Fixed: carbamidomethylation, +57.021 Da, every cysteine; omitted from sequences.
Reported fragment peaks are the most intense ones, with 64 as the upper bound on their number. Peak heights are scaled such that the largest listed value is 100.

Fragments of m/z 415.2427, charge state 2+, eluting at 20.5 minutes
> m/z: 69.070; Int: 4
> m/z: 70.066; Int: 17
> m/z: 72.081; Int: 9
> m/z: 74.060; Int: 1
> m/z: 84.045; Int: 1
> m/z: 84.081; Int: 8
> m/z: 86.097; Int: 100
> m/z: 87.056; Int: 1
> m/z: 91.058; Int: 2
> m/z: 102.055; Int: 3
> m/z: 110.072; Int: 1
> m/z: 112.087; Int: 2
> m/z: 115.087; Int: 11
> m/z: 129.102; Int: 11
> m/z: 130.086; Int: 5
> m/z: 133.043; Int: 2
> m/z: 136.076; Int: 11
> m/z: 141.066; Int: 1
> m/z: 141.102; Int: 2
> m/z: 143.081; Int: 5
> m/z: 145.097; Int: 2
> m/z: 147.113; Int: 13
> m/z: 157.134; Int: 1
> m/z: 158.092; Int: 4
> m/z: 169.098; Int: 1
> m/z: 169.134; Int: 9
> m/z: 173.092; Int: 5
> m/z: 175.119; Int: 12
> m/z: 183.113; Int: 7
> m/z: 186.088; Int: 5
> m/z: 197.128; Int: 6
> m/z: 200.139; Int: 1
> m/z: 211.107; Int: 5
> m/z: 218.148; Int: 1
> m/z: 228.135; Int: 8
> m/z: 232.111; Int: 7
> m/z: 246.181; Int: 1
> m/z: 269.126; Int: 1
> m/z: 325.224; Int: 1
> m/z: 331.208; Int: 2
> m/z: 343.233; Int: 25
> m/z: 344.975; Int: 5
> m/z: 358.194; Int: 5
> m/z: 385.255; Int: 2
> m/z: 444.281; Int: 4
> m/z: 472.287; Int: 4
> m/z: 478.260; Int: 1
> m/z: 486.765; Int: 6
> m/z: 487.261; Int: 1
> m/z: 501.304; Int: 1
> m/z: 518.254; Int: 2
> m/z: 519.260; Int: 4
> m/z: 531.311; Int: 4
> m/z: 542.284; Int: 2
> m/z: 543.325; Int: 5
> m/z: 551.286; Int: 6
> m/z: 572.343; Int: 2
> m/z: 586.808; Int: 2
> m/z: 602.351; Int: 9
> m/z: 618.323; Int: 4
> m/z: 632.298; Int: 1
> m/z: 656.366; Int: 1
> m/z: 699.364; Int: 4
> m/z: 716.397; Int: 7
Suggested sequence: INASTPVK
Est. probability: 99%
Modifications: none; Elemental formula: C36H64N10O12; Precursor mass error: +0.4 ppm; Intensity explained: 65%; Order not fixed by the main ion series: none
What each peak is: y1 147.113; y2 246.181; y3 343.233; y4 444.281; y5 531.311; y6 602.351; y7 716.397; b2 228.135; y1-H2O 129.102; y1-NH3 130.086; y3-H2O 325.224; y7-NH3 699.364; b2-NH3 211.107; a2 200.139; int(NA-CO) 158.092; int(PV-CO) 169.134; int(NA) 186.088; int(PV) 197.128; P immonium 70.066; V immonium 72.081; T immonium 74.060; K-NH3 immonium 84.081; L/I immonium 86.097; N immonium 87.056

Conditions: Species sampled: Dreissena polymorpha. Enzymatic digestion was performed using trypsin. Instrument of acquisition: Q Exactive HF.